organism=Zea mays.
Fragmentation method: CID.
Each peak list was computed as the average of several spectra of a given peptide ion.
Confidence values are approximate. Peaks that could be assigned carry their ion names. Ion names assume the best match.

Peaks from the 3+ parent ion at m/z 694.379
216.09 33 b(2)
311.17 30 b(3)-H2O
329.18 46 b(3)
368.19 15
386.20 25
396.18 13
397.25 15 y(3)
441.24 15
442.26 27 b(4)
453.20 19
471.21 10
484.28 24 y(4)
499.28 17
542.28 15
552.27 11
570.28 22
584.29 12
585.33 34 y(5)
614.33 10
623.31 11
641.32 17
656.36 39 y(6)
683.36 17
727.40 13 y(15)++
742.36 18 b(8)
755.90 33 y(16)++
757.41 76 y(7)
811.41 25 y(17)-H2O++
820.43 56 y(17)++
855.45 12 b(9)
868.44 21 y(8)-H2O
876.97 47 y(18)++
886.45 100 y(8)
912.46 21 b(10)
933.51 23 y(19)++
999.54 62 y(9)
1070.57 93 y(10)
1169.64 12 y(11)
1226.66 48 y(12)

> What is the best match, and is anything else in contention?
NTLIEGGGIGVAIETATSHIK
Chance of being right: 99%
Other candidates: none in contention